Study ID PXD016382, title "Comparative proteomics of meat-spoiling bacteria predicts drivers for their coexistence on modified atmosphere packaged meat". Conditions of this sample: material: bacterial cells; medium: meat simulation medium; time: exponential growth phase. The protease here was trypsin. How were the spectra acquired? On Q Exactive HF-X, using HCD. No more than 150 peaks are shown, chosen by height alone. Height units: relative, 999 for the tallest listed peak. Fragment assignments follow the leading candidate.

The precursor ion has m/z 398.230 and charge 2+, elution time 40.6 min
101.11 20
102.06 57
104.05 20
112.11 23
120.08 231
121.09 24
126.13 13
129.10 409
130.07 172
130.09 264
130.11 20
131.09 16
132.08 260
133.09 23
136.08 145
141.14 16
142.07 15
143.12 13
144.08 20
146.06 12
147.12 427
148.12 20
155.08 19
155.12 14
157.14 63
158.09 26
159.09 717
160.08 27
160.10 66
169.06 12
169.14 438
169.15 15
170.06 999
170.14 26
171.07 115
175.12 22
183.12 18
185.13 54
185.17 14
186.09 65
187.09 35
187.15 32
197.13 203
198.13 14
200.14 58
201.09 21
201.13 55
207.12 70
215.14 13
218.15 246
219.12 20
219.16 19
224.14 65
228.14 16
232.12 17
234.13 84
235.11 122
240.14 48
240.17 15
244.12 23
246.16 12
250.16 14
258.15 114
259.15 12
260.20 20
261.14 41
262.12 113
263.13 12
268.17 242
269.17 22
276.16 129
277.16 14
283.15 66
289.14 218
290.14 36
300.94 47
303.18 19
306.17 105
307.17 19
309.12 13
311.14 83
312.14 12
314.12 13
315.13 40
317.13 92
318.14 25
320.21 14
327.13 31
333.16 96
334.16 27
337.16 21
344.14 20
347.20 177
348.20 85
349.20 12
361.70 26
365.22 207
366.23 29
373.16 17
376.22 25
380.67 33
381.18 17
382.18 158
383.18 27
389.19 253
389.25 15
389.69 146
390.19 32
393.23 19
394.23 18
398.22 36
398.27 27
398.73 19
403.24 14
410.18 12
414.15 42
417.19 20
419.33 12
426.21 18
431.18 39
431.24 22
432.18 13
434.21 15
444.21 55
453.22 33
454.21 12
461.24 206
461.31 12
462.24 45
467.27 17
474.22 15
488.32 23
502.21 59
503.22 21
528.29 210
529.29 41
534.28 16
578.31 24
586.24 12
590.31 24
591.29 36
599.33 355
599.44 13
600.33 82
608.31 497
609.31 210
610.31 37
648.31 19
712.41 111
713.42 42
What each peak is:
mz,ion
147.12,y1 +K
218.15,y2 +A
365.22,y3 +F
528.29,y4 +Y
599.33,y5 +A
712.41,y6 +L
197.13,b2 +T[-18.0106]L
268.17,b3 +A
431.24,b4 +Y
578.31,b5 +F
129.10,y1-H2O
130.09,y1-NH3
200.14,y2-H2O
201.13,y2-NH3
250.16,b3-H2O
169.14,a2
240.17,a3
403.24,a4
348.20,LAY internal
382.18,AYF internal
453.22,AYFA internal
101.11,imm(K)
120.08,imm(F)
136.08,imm(Y)
121.09,imm(F)+i
130.11,y1-H2O+i
131.09,y1-NH3+i
148.12,y1+i
170.14,a2+i
198.13,b2+i
219.16,y2+i
269.17,b3+i
349.20,LAY internal+i
366.23,y3+i
383.18,AYF internal+i
529.29,y4+i
600.33,y5+i
713.42,y6+i
Sequences that fit:
1. T[-18.0106]LAYFAK: strong
Molecular formula: C40H58N8O9
Calculated monoisotopic mass: 794.4327 Da
Bonds covered: 6 of 6
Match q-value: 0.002
Measured neutral mass: 794.445 Da